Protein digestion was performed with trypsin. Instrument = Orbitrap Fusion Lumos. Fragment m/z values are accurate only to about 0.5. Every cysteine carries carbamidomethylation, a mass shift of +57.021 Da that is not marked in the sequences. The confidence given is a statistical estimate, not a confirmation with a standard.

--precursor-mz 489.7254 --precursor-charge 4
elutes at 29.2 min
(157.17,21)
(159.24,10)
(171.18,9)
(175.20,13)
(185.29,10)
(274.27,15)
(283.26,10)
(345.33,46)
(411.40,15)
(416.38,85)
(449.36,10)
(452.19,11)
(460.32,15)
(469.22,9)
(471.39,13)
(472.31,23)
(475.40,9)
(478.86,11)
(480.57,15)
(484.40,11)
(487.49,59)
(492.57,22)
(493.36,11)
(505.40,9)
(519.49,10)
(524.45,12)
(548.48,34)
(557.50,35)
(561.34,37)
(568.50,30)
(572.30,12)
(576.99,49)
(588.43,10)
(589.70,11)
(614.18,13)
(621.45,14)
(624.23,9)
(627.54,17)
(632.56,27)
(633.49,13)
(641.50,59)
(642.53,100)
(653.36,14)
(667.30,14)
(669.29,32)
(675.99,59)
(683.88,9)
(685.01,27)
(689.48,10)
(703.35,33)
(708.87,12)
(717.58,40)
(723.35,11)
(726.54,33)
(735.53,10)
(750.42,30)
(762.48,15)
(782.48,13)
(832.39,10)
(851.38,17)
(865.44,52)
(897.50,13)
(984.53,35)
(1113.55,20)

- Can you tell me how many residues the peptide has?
  16 amino acid residues.

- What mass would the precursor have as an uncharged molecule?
  (m/z − 1.00728) × 4 = 1954.872 Da.

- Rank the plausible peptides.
  WFDHHQWDESTAAAVR
Match confidence: 99%

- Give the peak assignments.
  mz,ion
175.20,y1
274.27,y2
345.33,y3
416.38,y4
487.49,y5
588.43,y6
460.32,y9²⁺
449.36,b3
723.35,b5
851.38,b6
519.49,b7²⁺
576.99,b8²⁺
641.50,b9²⁺
685.01,b10²⁺
735.53,b11²⁺
157.17,y1-H2O
632.56,b9-H2O²⁺
675.99,b10-H2O²⁺
726.54,b11-H2O²⁺
159.24,imm(W)

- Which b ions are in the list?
  b3, b5, b6, b7, b8, b9, b10 and b11.